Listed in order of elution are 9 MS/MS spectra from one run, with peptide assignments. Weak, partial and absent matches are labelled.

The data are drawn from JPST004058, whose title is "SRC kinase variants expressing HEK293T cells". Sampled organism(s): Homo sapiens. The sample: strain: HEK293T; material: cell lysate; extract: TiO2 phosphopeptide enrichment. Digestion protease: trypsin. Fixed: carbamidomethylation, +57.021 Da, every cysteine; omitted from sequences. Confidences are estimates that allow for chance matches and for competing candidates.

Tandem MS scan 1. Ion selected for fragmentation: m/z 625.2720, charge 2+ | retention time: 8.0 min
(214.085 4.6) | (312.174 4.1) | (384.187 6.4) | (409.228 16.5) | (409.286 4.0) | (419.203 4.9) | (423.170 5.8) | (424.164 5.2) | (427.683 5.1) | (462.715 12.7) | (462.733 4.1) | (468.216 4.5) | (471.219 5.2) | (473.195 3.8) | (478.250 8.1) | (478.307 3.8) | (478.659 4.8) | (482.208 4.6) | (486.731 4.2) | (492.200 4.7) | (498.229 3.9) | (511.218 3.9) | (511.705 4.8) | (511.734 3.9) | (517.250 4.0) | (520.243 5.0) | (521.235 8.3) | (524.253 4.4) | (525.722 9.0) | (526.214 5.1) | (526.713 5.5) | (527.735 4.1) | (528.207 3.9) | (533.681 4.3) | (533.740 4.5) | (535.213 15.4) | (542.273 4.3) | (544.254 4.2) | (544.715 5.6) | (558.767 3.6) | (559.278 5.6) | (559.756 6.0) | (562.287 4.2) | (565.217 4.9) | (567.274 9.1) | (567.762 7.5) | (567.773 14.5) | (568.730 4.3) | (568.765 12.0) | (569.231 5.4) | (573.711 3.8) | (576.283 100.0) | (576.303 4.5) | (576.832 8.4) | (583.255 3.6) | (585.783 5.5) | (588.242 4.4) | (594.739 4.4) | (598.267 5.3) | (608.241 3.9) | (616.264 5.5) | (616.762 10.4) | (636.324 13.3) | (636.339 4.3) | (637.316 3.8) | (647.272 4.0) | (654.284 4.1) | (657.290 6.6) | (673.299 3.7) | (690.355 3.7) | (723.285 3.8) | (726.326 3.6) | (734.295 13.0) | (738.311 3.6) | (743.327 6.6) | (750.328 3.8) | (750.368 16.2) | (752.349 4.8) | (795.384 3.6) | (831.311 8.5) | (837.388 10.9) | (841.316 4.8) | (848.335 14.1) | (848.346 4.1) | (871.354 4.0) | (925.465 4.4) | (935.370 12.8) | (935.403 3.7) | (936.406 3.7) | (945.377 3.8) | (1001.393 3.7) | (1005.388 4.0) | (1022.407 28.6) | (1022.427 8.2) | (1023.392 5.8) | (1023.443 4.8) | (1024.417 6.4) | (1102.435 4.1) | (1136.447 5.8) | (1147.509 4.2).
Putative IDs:
1) LNSSNSAS(+79.97)PHR (0.99)
Cleavages seen: 8 of 10 | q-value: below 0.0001
Annotation:
  312.174 y2 +HR
  409.228 y3 +P
  647.272 y5 +AS(+79.97)
  734.295 y6 +S
  848.346 y7 +N
  935.370 y8 +S
  1022.407 y9 +S
  511.705 y9++
  1136.447 y10 +N
  568.730 y10++
  841.316 b8
  478.250 y4-H3PO4
  636.324 y6-H3PO4
  750.368 y7-H3PO4
  831.311 y7-NH3
  837.388 y8-H3PO4
  419.203 y8-H3PO4++
  1005.388 y9-NH3
  462.715 y9-H3PO4++
  384.187 b4-H2O
  498.229 b5-H2O
  657.290 b7-NH3
  743.327 b8-H3PO4
  576.283 parent-H3PO4++
  616.264 parent-H2O++
  616.762 parent-NH3++
  569.231 y10++ isotope

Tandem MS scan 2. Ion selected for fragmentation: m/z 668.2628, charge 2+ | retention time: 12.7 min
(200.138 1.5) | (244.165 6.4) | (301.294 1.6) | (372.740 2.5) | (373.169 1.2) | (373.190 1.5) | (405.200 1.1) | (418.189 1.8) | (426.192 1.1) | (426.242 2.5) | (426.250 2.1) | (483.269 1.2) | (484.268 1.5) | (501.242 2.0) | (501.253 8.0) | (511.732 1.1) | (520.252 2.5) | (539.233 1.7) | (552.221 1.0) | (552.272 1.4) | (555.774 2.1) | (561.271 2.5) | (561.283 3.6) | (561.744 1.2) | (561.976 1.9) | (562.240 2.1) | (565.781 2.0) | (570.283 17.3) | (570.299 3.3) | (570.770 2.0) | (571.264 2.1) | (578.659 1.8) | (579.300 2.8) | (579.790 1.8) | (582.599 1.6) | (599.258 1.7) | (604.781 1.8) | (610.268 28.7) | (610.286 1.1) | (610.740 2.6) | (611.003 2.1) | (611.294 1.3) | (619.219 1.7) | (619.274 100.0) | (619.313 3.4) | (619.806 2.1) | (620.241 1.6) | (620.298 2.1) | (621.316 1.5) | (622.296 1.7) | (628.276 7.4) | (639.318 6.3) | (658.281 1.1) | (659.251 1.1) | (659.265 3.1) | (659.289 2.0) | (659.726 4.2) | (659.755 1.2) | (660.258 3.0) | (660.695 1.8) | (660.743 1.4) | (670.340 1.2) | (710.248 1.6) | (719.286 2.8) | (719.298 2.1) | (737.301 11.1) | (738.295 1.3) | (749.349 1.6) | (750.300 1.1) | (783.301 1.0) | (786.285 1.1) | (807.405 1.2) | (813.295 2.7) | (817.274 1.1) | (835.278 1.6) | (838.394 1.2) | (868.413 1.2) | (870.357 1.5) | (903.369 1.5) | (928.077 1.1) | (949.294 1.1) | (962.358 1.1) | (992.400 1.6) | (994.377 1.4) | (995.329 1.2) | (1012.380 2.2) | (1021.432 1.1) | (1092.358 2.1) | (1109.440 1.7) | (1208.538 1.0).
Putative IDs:
1) RSLS(+79.97)GSS(+79.97)PCPK (0.60)
2) RS(+79.97)LSGSS(+79.97)PCPK (0.30)
3) RSLSGS(+79.97)S(+79.97)PCPK (0.05)
Annotation for the first candidate:
  244.165 y2 +PK
  501.253 y4 +PC
  835.278 b7
  1092.358 b9 +PC
  426.250 b4-H3PO4
  483.269 b5-H3PO4
  570.299 b6-H3PO4
  737.301 b7-H3PO4
  817.274 b7-H2O
  994.377 b9-H3PO4
  619.274 parent-H3PO4++
  659.251 parent-H2O++
  659.755 parent-NH3++

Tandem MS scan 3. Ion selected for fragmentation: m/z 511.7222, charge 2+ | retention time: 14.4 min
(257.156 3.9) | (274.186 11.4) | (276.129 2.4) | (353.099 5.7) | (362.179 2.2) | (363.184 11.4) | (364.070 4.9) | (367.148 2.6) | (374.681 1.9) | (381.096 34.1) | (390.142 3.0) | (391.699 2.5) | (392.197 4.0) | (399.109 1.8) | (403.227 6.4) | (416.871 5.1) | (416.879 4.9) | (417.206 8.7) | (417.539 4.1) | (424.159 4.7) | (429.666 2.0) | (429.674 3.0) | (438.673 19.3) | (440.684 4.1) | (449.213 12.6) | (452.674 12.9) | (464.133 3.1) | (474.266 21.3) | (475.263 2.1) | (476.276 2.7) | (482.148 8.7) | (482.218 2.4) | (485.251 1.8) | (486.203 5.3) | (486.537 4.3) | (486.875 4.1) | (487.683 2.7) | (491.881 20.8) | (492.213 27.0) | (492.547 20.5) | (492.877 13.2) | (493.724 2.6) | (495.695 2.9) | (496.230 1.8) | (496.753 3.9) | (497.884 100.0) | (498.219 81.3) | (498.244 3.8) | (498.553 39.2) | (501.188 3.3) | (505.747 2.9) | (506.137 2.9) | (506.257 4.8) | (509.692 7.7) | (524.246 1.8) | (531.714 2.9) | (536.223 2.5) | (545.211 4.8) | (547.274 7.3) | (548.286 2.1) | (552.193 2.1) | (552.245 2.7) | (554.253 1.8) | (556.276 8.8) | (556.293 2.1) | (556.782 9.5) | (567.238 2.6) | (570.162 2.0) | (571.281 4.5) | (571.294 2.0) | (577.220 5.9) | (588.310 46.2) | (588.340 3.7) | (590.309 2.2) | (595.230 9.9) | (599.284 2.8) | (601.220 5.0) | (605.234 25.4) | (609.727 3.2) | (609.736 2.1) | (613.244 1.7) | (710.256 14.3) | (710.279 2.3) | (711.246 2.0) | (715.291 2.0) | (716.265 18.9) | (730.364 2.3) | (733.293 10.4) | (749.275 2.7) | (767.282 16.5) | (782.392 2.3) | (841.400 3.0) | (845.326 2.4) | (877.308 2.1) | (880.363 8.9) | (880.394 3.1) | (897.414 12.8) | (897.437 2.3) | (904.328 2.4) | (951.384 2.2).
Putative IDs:
1) AAFQSQY(+79.97)K (0.90)
Cleavages seen: 5 of 7 | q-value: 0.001
Annotation:
  390.142 y2 +Y(+79.97)K
  605.234 y4 +SQ
  733.293 y5 +Q
  367.148 y5++
  880.363 y6 +F
  440.684 y6++
  951.384 y7 +A
  715.291 y5-H2O
  716.265 y5-NH3

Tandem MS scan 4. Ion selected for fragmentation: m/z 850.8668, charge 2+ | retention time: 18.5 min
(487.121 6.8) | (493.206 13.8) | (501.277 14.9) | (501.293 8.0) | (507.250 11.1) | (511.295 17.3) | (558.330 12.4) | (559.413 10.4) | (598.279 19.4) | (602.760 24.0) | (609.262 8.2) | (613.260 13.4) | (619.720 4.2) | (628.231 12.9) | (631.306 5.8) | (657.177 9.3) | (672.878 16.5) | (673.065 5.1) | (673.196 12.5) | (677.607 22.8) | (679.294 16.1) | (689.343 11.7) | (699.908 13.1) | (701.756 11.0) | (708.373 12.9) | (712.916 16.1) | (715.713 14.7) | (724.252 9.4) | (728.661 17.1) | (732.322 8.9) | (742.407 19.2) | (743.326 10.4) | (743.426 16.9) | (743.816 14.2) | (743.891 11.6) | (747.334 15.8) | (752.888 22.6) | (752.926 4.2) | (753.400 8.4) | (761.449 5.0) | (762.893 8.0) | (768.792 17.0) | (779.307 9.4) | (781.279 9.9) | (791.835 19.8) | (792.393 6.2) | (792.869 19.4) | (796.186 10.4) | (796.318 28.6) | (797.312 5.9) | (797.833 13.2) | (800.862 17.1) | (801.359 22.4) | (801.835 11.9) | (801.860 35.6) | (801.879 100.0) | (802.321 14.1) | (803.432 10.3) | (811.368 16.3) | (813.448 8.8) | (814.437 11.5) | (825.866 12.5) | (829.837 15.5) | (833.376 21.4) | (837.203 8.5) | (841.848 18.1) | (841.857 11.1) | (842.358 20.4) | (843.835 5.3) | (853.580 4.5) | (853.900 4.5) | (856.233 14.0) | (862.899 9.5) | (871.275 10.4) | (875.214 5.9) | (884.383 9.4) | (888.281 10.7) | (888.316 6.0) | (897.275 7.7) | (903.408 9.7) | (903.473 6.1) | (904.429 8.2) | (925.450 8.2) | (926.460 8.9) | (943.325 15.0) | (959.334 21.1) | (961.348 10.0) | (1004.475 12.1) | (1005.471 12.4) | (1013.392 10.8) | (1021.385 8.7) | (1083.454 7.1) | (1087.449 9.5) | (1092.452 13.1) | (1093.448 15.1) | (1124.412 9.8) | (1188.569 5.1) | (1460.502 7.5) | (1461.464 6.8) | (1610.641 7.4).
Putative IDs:
1) NSY(+79.97)NNSQAPSPGLGSK (0.80)
2) NS(+79.97)YNNSQAPSPGLGSK (0.05)
3) NSYNNS(+79.97)QAPSPGLGSK (0.05)
Annotation for the first candidate:
  558.330 y6
  742.407 y8 +PS
  813.448 y9 +A
  673.196 b5
  888.281 b7 +SQ
  959.334 b8 +A
  871.275 b7-NH3
  801.879 parent-H3PO4++
  841.857 parent-H2O++
  842.358 parent-NH3++

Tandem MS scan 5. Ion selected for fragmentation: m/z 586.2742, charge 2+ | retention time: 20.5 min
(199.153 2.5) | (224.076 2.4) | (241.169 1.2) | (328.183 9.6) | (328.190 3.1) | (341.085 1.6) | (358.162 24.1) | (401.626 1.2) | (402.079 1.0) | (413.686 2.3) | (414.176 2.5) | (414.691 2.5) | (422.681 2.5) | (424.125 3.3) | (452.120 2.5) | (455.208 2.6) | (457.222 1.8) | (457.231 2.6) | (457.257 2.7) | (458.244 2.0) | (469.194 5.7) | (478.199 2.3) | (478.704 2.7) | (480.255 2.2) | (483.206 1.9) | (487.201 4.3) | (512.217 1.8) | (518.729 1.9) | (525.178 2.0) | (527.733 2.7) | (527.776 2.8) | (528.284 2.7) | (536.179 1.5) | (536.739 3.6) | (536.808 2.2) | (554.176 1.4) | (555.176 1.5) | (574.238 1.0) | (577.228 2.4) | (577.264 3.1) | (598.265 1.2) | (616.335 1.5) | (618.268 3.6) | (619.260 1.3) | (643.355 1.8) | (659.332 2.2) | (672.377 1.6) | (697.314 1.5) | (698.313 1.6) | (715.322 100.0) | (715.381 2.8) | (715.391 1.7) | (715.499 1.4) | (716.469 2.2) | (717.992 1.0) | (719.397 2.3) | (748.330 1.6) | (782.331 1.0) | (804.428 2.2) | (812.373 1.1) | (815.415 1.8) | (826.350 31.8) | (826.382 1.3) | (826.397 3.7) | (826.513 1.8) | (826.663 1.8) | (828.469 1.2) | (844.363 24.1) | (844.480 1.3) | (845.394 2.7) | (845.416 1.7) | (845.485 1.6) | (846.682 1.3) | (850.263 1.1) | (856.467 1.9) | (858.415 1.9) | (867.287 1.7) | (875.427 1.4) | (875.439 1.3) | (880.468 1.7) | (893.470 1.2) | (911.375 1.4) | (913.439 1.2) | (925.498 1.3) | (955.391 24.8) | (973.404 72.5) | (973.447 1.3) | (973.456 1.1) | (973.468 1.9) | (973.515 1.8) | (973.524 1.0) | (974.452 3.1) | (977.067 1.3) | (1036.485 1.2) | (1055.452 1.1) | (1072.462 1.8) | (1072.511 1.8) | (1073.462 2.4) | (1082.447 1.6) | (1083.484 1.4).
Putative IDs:
1) VVEEPY(+79.97)TVR (0.99)
Cleavages seen: 5 of 8
Annotation:
  618.268 y4
  715.322 y5 +P
  358.162 y5++
  844.363 y6 +E
  422.681 y6++
  973.404 y7 +E
  487.201 y7++
  1072.462 y8 +V
  536.739 y8++
  328.190 b3 +VVE
  457.231 b4 +E
  697.314 y5-H2O
  826.350 y6-H2O
  413.686 y6-H2O++
  414.176 y6-NH3++
  955.391 y7-H2O
  478.199 y7-H2O++
  1055.452 y8-NH3
  527.733 y8-H2O++
  577.264 parent-H2O++
  478.704 y7-H2O++ isotope

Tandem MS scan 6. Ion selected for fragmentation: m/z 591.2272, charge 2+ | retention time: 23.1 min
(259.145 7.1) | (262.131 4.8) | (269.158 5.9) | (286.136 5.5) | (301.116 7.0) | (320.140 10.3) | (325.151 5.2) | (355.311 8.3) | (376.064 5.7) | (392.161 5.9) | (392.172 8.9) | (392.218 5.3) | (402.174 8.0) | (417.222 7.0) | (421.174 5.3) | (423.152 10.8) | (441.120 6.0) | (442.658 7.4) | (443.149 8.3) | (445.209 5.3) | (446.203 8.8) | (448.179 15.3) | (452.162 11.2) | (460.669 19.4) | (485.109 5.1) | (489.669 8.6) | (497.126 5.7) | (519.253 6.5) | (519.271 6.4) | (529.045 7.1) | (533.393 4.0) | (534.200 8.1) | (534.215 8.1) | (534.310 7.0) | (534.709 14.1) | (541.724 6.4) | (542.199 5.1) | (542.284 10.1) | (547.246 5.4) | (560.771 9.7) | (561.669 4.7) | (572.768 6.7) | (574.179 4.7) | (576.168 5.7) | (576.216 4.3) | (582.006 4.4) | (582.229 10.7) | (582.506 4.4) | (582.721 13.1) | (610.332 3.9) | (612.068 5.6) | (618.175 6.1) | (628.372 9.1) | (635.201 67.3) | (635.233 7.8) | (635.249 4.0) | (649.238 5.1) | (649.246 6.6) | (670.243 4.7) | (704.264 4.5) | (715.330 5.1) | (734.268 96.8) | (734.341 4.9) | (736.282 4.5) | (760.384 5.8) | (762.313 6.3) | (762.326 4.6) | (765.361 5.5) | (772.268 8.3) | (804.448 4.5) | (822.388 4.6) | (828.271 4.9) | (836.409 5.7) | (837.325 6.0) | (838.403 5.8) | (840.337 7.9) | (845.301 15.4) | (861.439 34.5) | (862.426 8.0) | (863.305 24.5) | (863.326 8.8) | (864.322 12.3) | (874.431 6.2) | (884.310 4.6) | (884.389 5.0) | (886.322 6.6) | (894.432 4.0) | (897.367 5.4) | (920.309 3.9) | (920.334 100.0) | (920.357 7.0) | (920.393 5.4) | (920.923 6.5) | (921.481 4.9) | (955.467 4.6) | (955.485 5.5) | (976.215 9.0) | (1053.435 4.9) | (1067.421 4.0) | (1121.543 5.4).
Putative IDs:
1) GGFGEVY(+79.97)GCR (0.99)
Cleavages seen: 6 of 9 | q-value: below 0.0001
Annotation:
  392.172 y3 +GCR
  635.201 y4 +Y(+79.97)
  734.268 y5 +V
  863.305 y6 +E
  920.334 y7 +G
  460.669 y7++
  1067.421 y8 +F
  534.200 y8++
  448.179 b5
  547.246 b6 +V
  618.175 y4-NH3
  845.301 y6-H2O
  423.152 y6-H2O++
  452.162 y7-NH3++
  772.268 b7-H2O
  519.253 a6
  582.229 parent-H2O++
  582.721 parent-NH3++

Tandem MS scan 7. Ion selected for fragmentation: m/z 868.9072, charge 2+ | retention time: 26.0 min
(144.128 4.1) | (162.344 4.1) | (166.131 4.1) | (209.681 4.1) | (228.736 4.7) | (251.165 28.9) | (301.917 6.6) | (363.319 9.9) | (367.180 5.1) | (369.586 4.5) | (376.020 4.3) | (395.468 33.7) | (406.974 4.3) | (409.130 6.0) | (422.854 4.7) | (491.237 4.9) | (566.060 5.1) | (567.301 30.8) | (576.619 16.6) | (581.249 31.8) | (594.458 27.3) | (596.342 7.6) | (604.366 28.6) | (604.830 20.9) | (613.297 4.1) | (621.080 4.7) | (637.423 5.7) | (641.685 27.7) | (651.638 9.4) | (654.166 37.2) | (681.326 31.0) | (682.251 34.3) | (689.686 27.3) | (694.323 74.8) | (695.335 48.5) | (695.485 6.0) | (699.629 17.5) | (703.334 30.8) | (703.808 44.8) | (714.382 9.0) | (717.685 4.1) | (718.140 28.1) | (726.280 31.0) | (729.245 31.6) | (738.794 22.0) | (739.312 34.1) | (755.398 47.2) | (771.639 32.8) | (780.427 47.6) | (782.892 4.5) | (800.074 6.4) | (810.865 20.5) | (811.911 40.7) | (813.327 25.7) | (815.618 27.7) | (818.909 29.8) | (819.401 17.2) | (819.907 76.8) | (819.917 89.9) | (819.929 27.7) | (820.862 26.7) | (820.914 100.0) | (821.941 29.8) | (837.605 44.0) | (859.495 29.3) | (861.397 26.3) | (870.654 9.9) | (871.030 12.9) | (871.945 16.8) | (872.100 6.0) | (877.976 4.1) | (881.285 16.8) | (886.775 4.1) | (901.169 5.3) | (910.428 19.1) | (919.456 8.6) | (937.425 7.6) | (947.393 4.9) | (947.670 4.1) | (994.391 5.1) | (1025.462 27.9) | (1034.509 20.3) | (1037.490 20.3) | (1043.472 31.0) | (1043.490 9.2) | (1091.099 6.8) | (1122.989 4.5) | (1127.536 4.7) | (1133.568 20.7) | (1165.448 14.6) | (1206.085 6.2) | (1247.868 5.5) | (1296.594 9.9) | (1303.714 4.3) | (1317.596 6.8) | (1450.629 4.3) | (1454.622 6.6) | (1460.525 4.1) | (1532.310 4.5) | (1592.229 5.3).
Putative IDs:
1) RKS(+79.97)ELPQDVY(+79.97)TIK (0.85)
2) something else (0.15)
Cleavages seen: 5 of 12
Annotation:
  703.334 y5
  1043.472 y8 +PQD
  581.249 b4
  694.323 b5 +L
  919.456 b7 +PQ
  739.312 b11++
  1025.462 y8-H2O
  596.342 b5-H3PO4
  819.917 parent-H3PO4++

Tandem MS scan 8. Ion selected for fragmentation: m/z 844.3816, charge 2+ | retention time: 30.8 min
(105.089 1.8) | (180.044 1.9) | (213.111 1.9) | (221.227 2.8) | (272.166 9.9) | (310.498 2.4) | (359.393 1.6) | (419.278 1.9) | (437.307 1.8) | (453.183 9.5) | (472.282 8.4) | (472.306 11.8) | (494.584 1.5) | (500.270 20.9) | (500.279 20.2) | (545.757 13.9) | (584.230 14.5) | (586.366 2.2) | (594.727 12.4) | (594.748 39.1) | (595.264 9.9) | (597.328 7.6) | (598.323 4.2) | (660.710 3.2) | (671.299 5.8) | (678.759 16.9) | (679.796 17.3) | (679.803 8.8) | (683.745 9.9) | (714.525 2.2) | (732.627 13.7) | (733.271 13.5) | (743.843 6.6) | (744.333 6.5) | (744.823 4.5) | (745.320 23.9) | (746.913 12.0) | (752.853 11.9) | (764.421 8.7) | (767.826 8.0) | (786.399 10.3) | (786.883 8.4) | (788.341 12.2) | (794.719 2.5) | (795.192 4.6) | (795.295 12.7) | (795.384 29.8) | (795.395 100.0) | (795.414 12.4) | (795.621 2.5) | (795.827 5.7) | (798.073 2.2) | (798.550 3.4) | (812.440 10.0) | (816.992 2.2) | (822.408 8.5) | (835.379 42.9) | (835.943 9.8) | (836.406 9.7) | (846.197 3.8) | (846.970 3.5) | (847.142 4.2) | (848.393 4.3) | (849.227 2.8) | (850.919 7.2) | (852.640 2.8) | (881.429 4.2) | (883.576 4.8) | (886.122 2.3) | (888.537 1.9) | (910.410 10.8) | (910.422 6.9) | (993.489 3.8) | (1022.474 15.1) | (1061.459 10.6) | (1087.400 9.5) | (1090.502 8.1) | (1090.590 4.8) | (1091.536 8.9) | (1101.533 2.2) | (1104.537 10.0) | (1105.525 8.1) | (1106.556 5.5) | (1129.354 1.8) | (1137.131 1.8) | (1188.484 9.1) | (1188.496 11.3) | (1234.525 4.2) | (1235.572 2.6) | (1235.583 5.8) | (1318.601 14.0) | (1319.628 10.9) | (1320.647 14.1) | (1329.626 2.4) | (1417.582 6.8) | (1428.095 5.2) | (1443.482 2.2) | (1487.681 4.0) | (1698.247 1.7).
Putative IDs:
1) ISEGLPT(+79.97)PTKMT(+79.97)PR (0.99)
Cleavages seen: 8 of 13
Annotation:
  272.166 y2 +PR
  453.183 y3 +T(+79.97)
  584.230 y4 +M
  910.422 y7 +PTK
  1188.484 y9 +PT(+79.97)
  594.748 y9++
  679.803 y11++ +GL
  744.333 y12++ +E
  500.270 b5
  597.328 b6 +P
  1104.537 b10
  1235.572 b11 +M
  812.440 y7-H3PO4
  1090.502 y9-H3PO4
  545.757 y9-H3PO4++
  671.299 y11-NH3++
  1318.601 b12-H3PO4
  795.395 parent-H3PO4++
  835.379 parent-H2O++

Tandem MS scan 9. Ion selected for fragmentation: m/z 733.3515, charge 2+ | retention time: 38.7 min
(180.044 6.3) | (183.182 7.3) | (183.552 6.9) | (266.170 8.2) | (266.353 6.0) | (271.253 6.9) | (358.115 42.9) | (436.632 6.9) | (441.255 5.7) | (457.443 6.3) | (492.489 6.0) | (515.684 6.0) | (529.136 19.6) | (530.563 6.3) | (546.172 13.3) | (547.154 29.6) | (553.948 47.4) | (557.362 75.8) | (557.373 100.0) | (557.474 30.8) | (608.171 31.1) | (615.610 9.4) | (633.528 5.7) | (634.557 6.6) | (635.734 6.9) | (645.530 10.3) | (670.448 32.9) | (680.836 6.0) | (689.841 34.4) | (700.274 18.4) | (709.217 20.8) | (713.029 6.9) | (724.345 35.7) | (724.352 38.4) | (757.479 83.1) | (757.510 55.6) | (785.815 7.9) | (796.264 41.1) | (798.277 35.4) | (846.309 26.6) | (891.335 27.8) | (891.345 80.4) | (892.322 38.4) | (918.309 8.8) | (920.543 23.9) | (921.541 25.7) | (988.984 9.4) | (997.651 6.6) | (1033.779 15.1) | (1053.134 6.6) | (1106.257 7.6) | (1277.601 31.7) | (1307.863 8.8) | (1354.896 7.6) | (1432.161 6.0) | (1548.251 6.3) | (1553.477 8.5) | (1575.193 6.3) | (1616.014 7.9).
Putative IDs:
1) STY(+79.97)NYSLPITVK (0.95)
Cleavages seen: 6 of 11 | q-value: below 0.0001
Annotation:
  557.362 y5
  670.448 y6 +L
  757.479 y7 +S
  920.543 y8 +Y
  1277.601 y10 +Y(+79.97)N
  689.841 y11++ +T
  709.217 b5
  796.264 b6 +S
  680.836 y11-H2O++
  529.136 b4-NH3
  891.335 b7-H2O
  892.322 b7-NH3
  724.345 parent-H2O++
  608.171 internal Y(+79.97)NYS
  921.541 y8 isotope